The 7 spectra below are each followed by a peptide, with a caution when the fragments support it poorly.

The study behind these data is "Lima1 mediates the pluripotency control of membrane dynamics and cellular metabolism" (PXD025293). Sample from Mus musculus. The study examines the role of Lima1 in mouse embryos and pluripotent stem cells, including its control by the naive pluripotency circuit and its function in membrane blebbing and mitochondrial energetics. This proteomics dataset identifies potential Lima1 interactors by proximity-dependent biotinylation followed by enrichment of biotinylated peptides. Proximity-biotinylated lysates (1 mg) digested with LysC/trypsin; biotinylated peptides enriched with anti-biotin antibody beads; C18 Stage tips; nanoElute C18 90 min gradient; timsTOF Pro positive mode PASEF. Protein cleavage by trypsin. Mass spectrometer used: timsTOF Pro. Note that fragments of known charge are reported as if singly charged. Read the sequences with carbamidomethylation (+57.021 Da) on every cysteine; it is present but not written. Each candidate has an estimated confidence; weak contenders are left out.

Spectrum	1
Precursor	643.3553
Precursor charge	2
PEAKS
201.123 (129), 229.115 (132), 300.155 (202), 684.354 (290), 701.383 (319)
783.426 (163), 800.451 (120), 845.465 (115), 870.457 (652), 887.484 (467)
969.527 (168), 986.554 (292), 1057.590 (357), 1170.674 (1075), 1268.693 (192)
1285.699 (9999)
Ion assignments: 701.383 = y5 | 800.451 = y6 | 887.484 = y7 | 986.554 = y8 | 1057.590 = y9 | 1170.674 = y10 | 229.115 = b2 | 300.155 = b3 | 684.354 = y5-17 | 783.426 = y6-17 | 870.457 = y7-17 | 969.527 = y8-17 | 201.123 = a2 | 1285.699 = prec
Best hit: DLAVSVSWRPR (99%)
Molecular formula: C57H92N18O16
Matched intensity: 98%
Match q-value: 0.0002
From protein: Protein KTI12 homolog (Kti12, Q9D1R2)
Location: 127-137

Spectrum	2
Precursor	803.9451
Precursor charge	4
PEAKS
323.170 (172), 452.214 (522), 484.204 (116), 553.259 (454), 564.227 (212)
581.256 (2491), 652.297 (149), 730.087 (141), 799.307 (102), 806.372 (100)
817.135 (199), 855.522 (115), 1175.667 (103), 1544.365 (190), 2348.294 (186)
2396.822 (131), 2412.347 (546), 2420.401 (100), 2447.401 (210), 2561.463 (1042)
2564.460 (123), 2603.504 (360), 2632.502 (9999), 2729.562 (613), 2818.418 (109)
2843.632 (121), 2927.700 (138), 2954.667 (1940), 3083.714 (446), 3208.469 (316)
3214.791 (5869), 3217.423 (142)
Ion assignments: no ion series assigned
Best hit: not identified

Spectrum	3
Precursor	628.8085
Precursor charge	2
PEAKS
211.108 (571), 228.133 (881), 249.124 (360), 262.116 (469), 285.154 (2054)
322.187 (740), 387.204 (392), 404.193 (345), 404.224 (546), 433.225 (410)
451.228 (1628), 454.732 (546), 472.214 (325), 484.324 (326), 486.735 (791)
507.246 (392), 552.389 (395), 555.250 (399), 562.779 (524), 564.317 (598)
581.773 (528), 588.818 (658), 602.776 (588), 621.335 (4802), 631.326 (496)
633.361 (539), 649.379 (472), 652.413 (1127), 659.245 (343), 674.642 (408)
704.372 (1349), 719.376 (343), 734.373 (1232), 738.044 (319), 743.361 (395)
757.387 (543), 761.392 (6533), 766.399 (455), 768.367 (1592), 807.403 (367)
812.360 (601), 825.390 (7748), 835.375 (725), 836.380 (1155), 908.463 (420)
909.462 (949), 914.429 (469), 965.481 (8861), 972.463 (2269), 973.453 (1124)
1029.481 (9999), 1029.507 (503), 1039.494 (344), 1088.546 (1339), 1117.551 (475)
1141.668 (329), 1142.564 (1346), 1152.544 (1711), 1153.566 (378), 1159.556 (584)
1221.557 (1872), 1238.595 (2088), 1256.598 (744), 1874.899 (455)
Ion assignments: 322.187 = y2 | 451.228 = y3 | 564.317 = y4 | 621.335 = y5 | 768.367 = y6 | 825.390 = y7 | 972.463 = y8 | 486.735 = y8^2 | 1029.481 = y9 | 1142.564 = y10 | 228.133 = b2 | 285.154 = b3 | 433.225 = y3-18 | 704.372 = y6-64 | 761.392 = y7-64 | 404.193 = y7-18^2 | 908.463 = y8-64 | 454.732 = y8-64^2 | 965.481 = y9-64 | 562.779 = y10-18^2 | 211.108 = b2-17 | 472.214 = b5-17 | 262.116 = int GFG
Best hit: NLGFGM[Oxidation]GIEFR (99%)
Molecular formula: C56H85N15O16S
Matched intensity: 67%
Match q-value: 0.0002

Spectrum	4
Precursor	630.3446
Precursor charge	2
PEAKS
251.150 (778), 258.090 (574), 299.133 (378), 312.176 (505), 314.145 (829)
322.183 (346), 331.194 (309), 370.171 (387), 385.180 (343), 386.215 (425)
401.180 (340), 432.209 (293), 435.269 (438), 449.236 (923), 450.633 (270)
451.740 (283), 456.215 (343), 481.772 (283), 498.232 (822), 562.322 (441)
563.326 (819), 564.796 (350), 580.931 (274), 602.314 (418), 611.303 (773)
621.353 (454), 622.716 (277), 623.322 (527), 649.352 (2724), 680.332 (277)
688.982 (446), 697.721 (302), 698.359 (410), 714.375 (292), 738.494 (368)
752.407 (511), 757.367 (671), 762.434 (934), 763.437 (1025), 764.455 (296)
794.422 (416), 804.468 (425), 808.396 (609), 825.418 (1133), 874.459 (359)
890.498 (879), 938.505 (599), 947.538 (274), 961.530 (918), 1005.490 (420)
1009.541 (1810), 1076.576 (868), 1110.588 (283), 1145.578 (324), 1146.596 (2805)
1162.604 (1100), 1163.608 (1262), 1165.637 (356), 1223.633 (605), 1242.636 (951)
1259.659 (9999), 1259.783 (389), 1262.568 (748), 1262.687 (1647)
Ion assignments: 314.145 = y3 | 385.180 = y4 | 456.215 = y5 | 825.418 = y8 | 938.505 = y9 | 1009.541 = y10 | 1146.596 = y11 | 251.150 = b2 | 322.183 = b3 | 435.269 = b4 | 563.326 = b5 | 804.468 = b7 | 680.332 = y7-17 | 808.396 = y8-17 | 564.796 = y11-18^2
Best hit: IHALQQIAATHG (99%)
Molecular formula: C55H90N18O16
Matched intensity: 24%
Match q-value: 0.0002
From protein: Transmembrane and coiled-coil domain-containing protein 6 (Tmco6, Q8BQX5)
Location: 483-494

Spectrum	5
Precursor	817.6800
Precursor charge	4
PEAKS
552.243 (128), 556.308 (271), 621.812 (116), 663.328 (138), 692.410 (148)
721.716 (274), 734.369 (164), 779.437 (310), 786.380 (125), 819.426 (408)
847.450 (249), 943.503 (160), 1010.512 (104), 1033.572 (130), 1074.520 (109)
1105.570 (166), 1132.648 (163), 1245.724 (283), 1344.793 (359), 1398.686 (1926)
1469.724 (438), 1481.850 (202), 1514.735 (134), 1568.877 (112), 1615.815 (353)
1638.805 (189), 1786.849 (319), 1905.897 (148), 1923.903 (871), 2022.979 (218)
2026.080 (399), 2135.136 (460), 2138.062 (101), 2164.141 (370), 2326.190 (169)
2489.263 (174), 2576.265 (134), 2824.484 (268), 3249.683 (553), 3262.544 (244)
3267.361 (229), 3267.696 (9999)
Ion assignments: 692.410 = y5 | 779.437 = y6 | 1105.570 = y8 | 621.812 = y9^2 | 1514.735 = y13 | 1786.849 = y16 | 1923.903 = y17 | 2022.979 = y18 | 1033.572 = b10 | 1132.648 = b11 | 1245.724 = b12 | 1344.793 = b13 | 1481.850 = b14 | 1568.877 = b15 | 2026.080 = b21 | 721.716 = b22^3 | 2326.190 = b23 | 2489.263 = b24 | 2576.265 = b25 | 1905.897 = y17-18 | 3267.696 = prec
Best hit: AGSTKYRLVGVLVHSGQASGGHYYSYIIQR (90%)
Molecular formula: C147H227N43O42
Matched intensity: 68%
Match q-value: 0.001
From protein: Ubiquitin carboxyl-terminal hydrolase 9X (Usp9x, P70398)
Location: 1858-1887

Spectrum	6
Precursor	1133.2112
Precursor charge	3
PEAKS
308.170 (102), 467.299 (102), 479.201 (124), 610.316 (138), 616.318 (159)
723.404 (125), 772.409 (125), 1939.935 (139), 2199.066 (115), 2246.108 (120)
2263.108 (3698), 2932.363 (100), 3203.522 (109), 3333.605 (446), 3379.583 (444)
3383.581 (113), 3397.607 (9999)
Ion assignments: 479.201 = y4 | 2199.066 = y23 | 2932.363 = y30 | 3203.522 = y33 | 308.170 = b3 | 3397.607 = prec
Best hit: GHISAGSNQTM[Oxidation]VVSGAAGACGSLAGQIGHLLGCSR (60%)

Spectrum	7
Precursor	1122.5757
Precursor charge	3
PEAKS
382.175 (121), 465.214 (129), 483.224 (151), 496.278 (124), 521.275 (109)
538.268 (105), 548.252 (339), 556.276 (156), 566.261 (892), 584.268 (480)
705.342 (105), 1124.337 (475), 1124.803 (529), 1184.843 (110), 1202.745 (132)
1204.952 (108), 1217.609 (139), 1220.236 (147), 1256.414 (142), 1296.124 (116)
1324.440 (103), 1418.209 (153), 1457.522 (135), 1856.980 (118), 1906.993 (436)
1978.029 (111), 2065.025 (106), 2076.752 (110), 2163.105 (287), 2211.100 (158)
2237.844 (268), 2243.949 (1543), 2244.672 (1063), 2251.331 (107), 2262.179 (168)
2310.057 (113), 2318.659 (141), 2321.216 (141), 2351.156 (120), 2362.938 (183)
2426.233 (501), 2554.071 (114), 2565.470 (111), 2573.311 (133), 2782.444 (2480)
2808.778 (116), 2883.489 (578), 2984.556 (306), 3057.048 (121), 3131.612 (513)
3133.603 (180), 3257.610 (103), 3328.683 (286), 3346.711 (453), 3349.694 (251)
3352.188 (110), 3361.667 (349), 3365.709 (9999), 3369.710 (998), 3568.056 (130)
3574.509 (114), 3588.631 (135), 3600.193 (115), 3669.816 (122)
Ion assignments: 1906.993 = y17 | 1978.029 = y18 | 2163.105 = y20 | 2262.179 = y21 | 2782.444 = y25 | 2883.489 = y26 | 2984.556 = y27 | 3131.612 = y28 | 382.175 = b3 | 483.224 = b4 | 584.268 = b5 | 465.214 = b4-18 | 566.261 = b5-18 | 556.276 = a5 | 3365.709 = prec | 521.275 = int PIFY
Best hit: AYFTTPIFYVNAAPHIGHLYSALLADALCR (90%)
Molecular formula: C158H233N39O41S
Matched intensity: 59%
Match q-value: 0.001
From protein: Methionine--tRNA ligase, mitochondrial (Mars2, Q499X9)
Location: 38-67